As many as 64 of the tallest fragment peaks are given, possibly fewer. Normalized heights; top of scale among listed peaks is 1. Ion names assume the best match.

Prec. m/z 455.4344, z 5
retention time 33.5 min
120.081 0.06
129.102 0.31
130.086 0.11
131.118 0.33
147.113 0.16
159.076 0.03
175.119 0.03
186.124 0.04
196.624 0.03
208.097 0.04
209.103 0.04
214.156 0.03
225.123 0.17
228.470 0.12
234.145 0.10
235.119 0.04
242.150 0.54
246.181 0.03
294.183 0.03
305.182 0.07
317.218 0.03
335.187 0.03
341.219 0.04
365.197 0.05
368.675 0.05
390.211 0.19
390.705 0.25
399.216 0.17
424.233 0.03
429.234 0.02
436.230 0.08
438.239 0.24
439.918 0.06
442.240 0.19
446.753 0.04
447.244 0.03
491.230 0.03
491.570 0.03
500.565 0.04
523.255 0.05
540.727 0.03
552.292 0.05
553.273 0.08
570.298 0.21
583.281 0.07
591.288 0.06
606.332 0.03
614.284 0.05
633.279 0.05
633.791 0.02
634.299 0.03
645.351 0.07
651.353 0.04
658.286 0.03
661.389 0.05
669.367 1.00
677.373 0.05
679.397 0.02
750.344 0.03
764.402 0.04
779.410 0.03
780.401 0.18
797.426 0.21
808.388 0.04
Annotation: {"y1": 147.113, "y2": 246.181, "y3": 317.218, "y7": 661.389, "b2": 186.124, "b13++": 750.344, "b13+++": 500.565, "y1-H2O": 129.102, "y1-NH3": 130.086}
Putative IDs:
1) GKPHGSRWDDEPHISASVAVK - 0.90
Modified residues: none
Molecular formula: C99H153N31O31
Bond coverage: 6 of 20
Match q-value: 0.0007
From protein: Zinc finger protein 638 (ZNF638, Q14966)
Residues: 97-117
Measured neutral mass: 2272.136 Da
Residues the ladder does not order: G1-K2, P3-H13, S15-V18

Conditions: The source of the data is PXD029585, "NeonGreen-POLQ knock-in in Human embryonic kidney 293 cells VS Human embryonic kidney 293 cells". The sample was sourced from Homo sapiens. Sample details: strain: HEK-293T; material: nuclear extract; extract: mNeonGreen-Trap immunoprecipitation. Protein cleavage by trypsin. Measured on Orbitrap Exploris 480 (HCD).